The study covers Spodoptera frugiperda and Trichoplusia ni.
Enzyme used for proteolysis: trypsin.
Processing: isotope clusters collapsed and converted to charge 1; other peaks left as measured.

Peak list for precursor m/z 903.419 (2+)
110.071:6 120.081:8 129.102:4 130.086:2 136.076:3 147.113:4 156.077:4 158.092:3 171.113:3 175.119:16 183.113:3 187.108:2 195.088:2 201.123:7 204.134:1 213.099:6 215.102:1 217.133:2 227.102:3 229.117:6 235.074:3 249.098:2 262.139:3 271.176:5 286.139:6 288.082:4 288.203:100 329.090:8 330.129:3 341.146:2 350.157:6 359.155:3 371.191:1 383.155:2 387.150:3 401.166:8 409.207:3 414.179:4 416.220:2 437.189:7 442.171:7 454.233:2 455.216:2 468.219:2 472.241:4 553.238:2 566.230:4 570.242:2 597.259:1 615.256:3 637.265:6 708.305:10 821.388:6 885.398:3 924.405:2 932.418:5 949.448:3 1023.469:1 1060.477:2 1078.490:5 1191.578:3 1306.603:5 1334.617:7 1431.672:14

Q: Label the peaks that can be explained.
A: {"imm. H": 110.07, "y1": 156.08, "b2": 171.11, "y2-H2O": 195.09, "y2": 213.10, "b3": 286.14, "internal GDD": 288.08, "internal DDV": 330.13, "y3": 350.16, "internal AAES": 359.16, "internal LEQ": 371.19, "b4-H2O": 383.16, "internal GDDV": 387.15, "b4": 401.17, "y4": 437.19, "y5": 566.23, "b6": 615.26, "y6": 637.27, "y7": 708.31, "y8": 821.39, "y9-NH3": 932.42, "y9": 949.45, "y10-H2O": 1060.48, "y10": 1078.49, "y11": 1191.58, "y12": 1306.60}

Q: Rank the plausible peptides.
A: LGDDVDLEQIAAESHGH
Est. probability: 99%

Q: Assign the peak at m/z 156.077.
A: mz=156.077; ion=y1; description=the last residue (H), charge 1+